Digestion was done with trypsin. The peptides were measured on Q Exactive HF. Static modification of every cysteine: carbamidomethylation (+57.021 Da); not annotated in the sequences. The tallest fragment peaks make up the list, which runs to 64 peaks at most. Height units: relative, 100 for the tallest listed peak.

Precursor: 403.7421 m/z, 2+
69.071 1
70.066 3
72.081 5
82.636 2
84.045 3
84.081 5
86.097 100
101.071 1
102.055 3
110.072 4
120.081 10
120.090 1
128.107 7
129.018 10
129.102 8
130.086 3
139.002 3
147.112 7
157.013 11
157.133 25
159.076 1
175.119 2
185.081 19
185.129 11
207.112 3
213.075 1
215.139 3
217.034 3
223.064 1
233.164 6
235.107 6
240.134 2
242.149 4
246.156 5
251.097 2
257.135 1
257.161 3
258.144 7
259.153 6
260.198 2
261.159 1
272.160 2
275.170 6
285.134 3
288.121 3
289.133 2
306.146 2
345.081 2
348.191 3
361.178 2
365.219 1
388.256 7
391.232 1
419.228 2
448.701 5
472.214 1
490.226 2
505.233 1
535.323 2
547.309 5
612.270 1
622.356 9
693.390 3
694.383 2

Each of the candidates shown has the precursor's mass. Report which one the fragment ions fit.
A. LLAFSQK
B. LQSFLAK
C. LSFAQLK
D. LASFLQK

D, LASFLQK.

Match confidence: near certain
Fragment assignments:
- 84.045: imm. Q-NH3
- 84.081: imm. K-NH3
- 86.097: imm. L/I
- 101.071: imm. Q
- 120.081: imm. F
- 129.102: y1-H2O
- 130.086: y1-NH3
- 147.112: y1
- 157.133: a2
- 159.076: internal AS
- 185.129: b2
- 207.112: internal SF-CO
- 233.164: internal FL-CO
- 235.107: internal SF
- 242.149: internal LQ
- 257.161: y2-H2O
- 258.144: y2-NH3
- 261.159: internal FL
- 272.160: b3
- 275.170: y2
- 306.146: internal ASF
- 348.191: internal SFL
- 388.256: y3
- 391.232: a4
- 419.228: b4
- 535.323: y4
- 622.356: y5
- 693.390: y6